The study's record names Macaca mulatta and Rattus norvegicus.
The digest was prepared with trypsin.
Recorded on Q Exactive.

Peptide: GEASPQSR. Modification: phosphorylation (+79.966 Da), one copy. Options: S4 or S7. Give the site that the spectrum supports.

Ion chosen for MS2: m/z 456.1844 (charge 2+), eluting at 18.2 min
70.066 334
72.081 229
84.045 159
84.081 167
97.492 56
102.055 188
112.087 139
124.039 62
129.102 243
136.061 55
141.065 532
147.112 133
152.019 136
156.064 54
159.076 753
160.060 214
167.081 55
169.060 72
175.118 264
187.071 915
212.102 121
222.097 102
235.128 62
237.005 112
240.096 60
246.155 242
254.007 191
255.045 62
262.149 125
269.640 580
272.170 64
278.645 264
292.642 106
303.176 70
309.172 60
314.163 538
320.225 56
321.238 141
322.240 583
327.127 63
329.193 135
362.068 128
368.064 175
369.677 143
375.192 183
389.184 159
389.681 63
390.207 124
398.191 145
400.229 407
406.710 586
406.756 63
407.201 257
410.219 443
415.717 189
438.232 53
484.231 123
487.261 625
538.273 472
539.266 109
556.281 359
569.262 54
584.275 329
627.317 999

Fits S4, not S7: y2 at 262.149, y3 at 390.207 and y4 at 487.261. The modification is located at S4, i.e. GEAS(ph)PQSR.

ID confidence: 0.99
Interpreted peaks: y1 at 175.118, y2 at 262.149, y3 at 390.207, y4 at 487.261, b2 at 187.071, y4-H2O(2+) at 235.128, y5-H3PO4 at 556.281, y5-H3PO4(2+) at 278.645, y6-H3PO4 at 627.317, y6-H3PO4(2+) at 314.163, b2-H2O at 169.060, b3-H2O at 240.096, b4-H3PO4 at 327.127, a2 at 159.076, immonium P at 70.066, immonium E-H2O at 84.045, immonium E at 102.055, immonium R-NH3 at 112.087